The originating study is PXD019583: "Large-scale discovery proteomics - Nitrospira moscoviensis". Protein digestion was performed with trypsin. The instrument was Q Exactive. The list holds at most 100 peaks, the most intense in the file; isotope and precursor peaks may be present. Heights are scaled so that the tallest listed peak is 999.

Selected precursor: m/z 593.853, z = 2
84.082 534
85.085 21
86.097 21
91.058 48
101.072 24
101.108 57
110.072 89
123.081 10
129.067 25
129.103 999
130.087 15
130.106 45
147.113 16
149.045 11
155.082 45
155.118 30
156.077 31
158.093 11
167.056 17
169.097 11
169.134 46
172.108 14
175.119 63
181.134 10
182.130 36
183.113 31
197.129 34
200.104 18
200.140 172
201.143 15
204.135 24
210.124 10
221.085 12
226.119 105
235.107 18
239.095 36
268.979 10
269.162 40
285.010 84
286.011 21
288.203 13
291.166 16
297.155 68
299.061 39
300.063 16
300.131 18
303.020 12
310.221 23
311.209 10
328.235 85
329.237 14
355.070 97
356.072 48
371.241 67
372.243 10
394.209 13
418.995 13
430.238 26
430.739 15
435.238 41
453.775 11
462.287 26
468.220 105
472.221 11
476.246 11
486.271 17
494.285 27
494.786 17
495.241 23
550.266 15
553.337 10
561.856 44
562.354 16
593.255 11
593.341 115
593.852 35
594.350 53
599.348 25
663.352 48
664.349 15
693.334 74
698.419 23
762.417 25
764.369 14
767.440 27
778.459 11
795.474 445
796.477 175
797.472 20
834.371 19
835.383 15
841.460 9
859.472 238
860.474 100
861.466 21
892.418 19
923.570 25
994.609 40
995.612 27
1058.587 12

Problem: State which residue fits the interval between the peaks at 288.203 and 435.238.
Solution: A residue mass of 147.035, that of methionine (M) with oxidation, matches the observed gap of 147.035.

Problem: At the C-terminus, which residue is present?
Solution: Arginine (R)

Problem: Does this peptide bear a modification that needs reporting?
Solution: Yes, the peptide bears oxidation on M8.

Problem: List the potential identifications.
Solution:
- KAKPVIDM[+15.9949]IR, 99%

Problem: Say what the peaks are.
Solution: imm(K-NH3) (84.082); imm(K-NH3) iso1 (85.085); imm(L/I) (86.097); a1+ (101.108); y1-NH3+ (158.093); y1+ (175.119); b2-H2O+ (182.130); b2-NH3+ (183.113); b2+ (200.140); b2+ iso1 (201.143); y2+ (288.203); b3-H2O+ (310.221); b3-NH3+ (311.209); b3+ (328.235); b3+ iso1 (329.237); y3-CH4SO+ (371.241); y3-CH4SO+ iso1 (372.243); y7++ (430.238); y7++ iso1 (430.739); y3+ (435.238); y8-CH4SO++ (462.287); y4-CH4SO+ (486.271); y8++ (494.285); y8++ iso1 (494.786); y4+ (550.266); p-CH4SO++ (561.856); p-CH4SO++ iso1 (562.354); p++ (593.852); y5-CH4SO+ (599.348); y5+ (663.352); y5+ iso1 (664.349); y6-CH4SO+ (698.419); y6+ (762.417); y7-CH4SO+ (795.474); y7-CH4SO+ iso1 (796.477); y7-H2O+ (841.460); y7+ (859.472); y7+ iso1 (860.474); y8-CH4SO+ (923.570); y9-CH4SO+ (994.609); y9-CH4SO+ iso1 (995.612)
Probably mixed in: AGAPGAAPQPAGSH [z=2] - b2+ (129.067); y1+ (156.077); b3+ (200.104); b4+ (297.155); y3+ (300.131); y5+ (468.220); y7+ (693.334); y8+ (764.369)